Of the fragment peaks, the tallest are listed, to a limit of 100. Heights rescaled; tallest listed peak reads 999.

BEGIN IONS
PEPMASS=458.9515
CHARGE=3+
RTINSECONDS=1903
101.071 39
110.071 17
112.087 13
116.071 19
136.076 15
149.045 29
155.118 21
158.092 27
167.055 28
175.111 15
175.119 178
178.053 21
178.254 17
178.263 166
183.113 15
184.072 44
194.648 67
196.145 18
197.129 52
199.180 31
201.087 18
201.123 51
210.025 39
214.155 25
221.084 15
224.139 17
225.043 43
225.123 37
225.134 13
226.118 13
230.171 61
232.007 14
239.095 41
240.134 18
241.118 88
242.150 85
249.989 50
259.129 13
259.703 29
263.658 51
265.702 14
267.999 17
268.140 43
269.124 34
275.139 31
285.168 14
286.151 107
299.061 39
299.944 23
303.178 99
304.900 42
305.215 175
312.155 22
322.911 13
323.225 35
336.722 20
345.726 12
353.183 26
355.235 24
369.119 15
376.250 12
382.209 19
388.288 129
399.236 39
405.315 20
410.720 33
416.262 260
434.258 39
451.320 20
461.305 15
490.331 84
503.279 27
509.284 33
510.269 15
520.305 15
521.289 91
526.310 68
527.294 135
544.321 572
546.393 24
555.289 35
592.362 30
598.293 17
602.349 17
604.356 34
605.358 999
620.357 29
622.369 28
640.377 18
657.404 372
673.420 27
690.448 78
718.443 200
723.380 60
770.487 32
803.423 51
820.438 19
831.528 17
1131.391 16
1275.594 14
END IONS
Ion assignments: y1 +R = 175.119, y2 +Q = 303.178, y3 +L = 416.262, y4 +Q = 544.321, y5 +I = 657.404, y6 +I = 770.487, b2 +K(+304.21)G = 490.331, b3 +D = 605.358, b4 +I = 718.443, b5 +I = 831.528, y1-NH3 = 158.092, y2-H2O = 285.168, y2-NH3 = 286.151, y3-NH3 = 399.236, y4-H2O = 526.310, y4-NH3 = 527.294, y5-NH3 = 640.377, y7-H2O++ = 434.258, a1 = 405.315, a4 = 690.448, int(IQ-CO) = 214.155, int(IQ) = 242.150, int(IIQ) = 355.235, imm Q = 101.071, imm R-NH3 = 112.087, whole tag = 305.215
Top candidate: K(+304.21)GDIIQLQR - 98%
Mods: a TMTpro tag on K1
Molecular formula: C54[13C]7H108N16[15N]2O17
Precursor error: +0.8 ppm
Explained intensity: 61%
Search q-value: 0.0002
Protein: Bifunctional glutamate/proline--tRNA ligase (Eprs1, Q8CGC7)
Residues: 666-674
Observed mass: 1373.833 Da
Residues the ladder does not order: K1-G2

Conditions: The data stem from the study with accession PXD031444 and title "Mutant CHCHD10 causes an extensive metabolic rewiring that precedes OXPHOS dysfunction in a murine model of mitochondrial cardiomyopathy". This one is from Mus musculus. Conditions of this sample: material: heart. The sample was digested using trypsin. Instrument and fragmentation method: Orbitrap Fusion Lumos, HCD.